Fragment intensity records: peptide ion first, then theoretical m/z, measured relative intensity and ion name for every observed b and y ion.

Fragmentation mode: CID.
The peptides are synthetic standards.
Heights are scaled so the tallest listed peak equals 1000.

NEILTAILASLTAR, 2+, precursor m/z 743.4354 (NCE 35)
  244.093   68 b2+
  246.156   60 y2+
  347.204   226 y3+
  357.177   120 b3+
  366.224   14 y7++
  458.285   33 y9++
  460.288   1000 y4+
  470.261   80 b4+
  547.320   972 y5+
  565.351   58 y11++
  571.309   133 b5+
  618.357   713 y6+
  621.893   153 y12++
  642.346   272 b6+
  686.414   289 y13++
  731.441   426 y7+
  755.430   172 b7+
  844.525   311 y8+
  868.514   627 b8+
  915.562   128 y9+
  939.551   817 b9+
  1016.610   100 y10+
  1026.583   886 b10+
  1129.694   111 y11+
  1139.667   99 b11+
  1240.715   177 b12+
  1242.778   117 y12+
  1311.752   129 b13+

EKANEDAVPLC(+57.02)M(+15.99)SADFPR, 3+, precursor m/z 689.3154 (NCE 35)
  222.116   3 b4++
  258.145   3 b2+
  272.172   46 y2+
  303.156   4 y5++
  329.182   6 b3+
  344.151   11 b6++
  419.240   61 y3+
  420.189   49 y7++
  429.204   13 b8++
  443.225   4 b4+
  500.205   54 y8++
  534.267   70 y4+
  534.272   70 b10++
  572.267   12 b5+
  605.273   1000 y10++
  605.304   1000 y5+
  614.287   48 b11++
  654.807   44 y11++
  731.321   12 b13++
  747.839   12 y13++
  758.332   60 b7+
  766.840   30 b14++
  812.361   3 y14++
  824.353   45 b15++
  839.372   213 y7+
  857.400   354 b8+
  869.382   4 y15++
  897.887   53 b16++
  946.414   7 b17++
  954.453   3 b9+
  999.402   39 y8+
  1067.537   19 b10+
  1112.486   6 y9+
  1209.539   53 y10+
  1227.567   9 b11+
  1308.608   3 y11+

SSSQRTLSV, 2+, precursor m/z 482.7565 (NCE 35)
  175.071   64 b2+
  205.118   578 y2+
  262.103   8 b3+
  288.179   5 y5++
  318.202   42 y3+
  324.159   3 b6++
  352.208   6 y6++
  380.701   67 b7++
  390.162   28 b4+
  395.725   370 y7++
  419.250   58 y4+
  424.217   583 b8++
  439.241   52 y8++
  546.263   118 b5+
  575.351   118 y5+
  647.311   98 b6+
  703.410   85 y6+
  760.395   1000 b7+
  790.442   206 y7+
  847.427   148 b8+
  877.474   2 y8+

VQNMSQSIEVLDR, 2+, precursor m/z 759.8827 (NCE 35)
  228.134   66 b2+
  290.146   161 y2+
  342.177   204 b3+
  403.230   357 y3+
  416.232   67 y7++
  473.218   123 b4+
  480.261   27 y8++
  502.298   344 y4+
  523.777   55 y9++
  560.250   265 b5+
  589.298   51 y10++
  631.341   1000 y5+
  646.319   338 y11++
  688.308   261 b6+
  710.348   442 y12++
  744.425   708 y6+
  775.340   114 b7+
  831.457   911 y7+
  888.424   342 b8+
  959.516   423 y8+
  1017.467   124 b9+
  1046.548   837 y9+
  1116.535   215 b10+
  1177.588   286 y10+
  1229.620   126 b11+
  1291.631   942 y11+
  1344.646   187 b12+

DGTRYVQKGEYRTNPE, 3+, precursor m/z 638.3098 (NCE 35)
  215.606   1 b4++
  245.113   367 y2+
  274.103   5 b3+
  297.138   9 b5++
  308.656   2 y5++
  346.672   19 b6++
  359.156   13 y3+
  390.188   4 y6++
  410.701   21 b7++
  430.204   40 b4+
  454.709   4 y7++
  474.749   32 b8++
  483.220   32 y8++
  593.268   74 b5+
  611.297   35 y10++
  616.305   96 y5+
  649.312   15 b11++
  660.831   17 y11++
  692.336   314 b6+
  727.363   47 b12++
  742.362   51 y12++
  777.887   337 b13++
  779.368   401 y6+
  820.395   681 b7+
  820.413   681 y13++
  834.908   935 b14++
  870.937   26 y14++
  883.434   19 b15++
  899.448   17 y15++
  908.411   187 y7+
  948.490   213 b8+
  965.432   1000 y8+
  1005.511   3 b9+
  1093.527   127 y9+
  1134.554   16 b10+
  1221.586   7 y10+
  1297.617   1 b11+
  1320.654   1 y11+

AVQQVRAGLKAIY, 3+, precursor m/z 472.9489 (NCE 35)
  171.113   79 b2+
  182.081   72 y1+
  247.652   3 y4++
  295.165   1 y2+
  299.171   30 b3+
  304.194   1 y5++
  341.703   43 b6++
  366.202   2 y3+
  377.222   18 b7++
  405.733   4 b8++
  427.230   13 b4+
  446.274   67 y8++
  462.275   5 b9++
  494.297   6 y4+
  495.808   93 y9++
  526.298   18 b5+
  526.322   18 b10++
  559.838   170 y10++
  561.841   12 b11++
  607.381   12 y5+
  618.383   100 b12++
  623.867   1000 y11++
  664.403   14 y6+
  673.401   23 y12++
  682.399   2 b6+
  735.440   32 y7+
  753.437   3 b7+
  810.458   3 b8+
  891.541   1 y8+
  923.542   5 b9+
  990.609   1 y9+

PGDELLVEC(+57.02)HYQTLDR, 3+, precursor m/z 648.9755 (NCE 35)
  202.119   4 y3++
  270.108   273 b3+
  290.146   31 y2+
  399.151   232 b4+
  403.230   53 y3+
  466.733   136 y7++
  504.278   127 y4+
  512.235   182 b5+
  546.748   520 y8++
  575.763   107 b10++
  611.269   348 y9++
  625.319   223 b6+
  632.336   253 y5+
  657.295   6 b11++
  660.804   554 y10++
  717.346   860 y11++
  721.324   85 b12++
  724.388   160 b7+
  771.848   16 b13++
  773.888   753 y12++
  795.400   343 y6+
  828.390   8 b14++
  838.409   265 y13++
  853.430   115 b8+
  885.904   140 b15++
  895.923   585 y14++
  924.433   1000 y15++
  932.458   145 y7+
  1013.461   66 b9+
  1092.489   88 y8+
  1150.520   34 b10+
  1221.532   100 y9+
  1313.583   3 b11+
  1320.600   25 y10+
  1433.684   4 y11+
  1441.642   5 b12+

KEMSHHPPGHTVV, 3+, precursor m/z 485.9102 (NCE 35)
  195.096   5 b3++
  217.155   115 y2+
  228.134   20 y4++
  258.145   18 b2+
  305.171   9 y6++
  307.142   20 b5++
  318.202   26 y3+
  353.698   485 y7++
  375.671   889 b6++
  389.185   62 b3+
  422.227   192 y8++
  424.198   151 b7++
  455.261   114 y4+
  476.217   1000 b4+
  490.757   18 y9++
  501.235   29 b9++
  512.283   18 y5+
  534.273   78 y10++
  569.764   463 b10++
  599.793   190 y11++
  609.336   211 y6+
  613.276   475 b5+
  620.288   827 b11++
  664.314   829 y12++
  669.822   482 b12++
  706.388   736 y7+
  750.335   438 b6+
  843.447   29 y8+
  847.388   12 b7+
  980.506   2 y9+

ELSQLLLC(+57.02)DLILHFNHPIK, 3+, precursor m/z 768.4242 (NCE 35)
  243.134   14 b2+
  260.197   1 y2+
  330.166   20 b3+
  357.250   14 y3+
  378.214   2 y6++
  446.743   15 y7++
  458.225   5 b4+
  494.309   6 y4+
  503.285   24 y8++
  559.827   51 y9++
  571.309   21 b5+
  608.352   7 y5+
  616.369   26 y10++
  673.883   194 y11++
  684.393   19 b6+
  753.898   592 y12++
  755.420   178 y6+
  797.477   10 b7+
  810.440   997 y13++
  866.982   1000 y14++
  892.479   11 y7+
  905.482   3 b15++
  923.524   499 y15++
  957.507   2 b8+
  974.011   4 b16++
  1005.563   10 y8+
  1022.538   12 b17++
  1072.534   4 b9+
  1079.080   1 b18++
  1087.611   5 y18++
  1118.647   2 y9+
  1185.618   3 b10+
  1231.731   2 y10+
  1298.702   1 b11+
  1346.758   1 y11+
  1411.786   1 b12+
  1506.789   1 y12+
  1619.873   1 y13+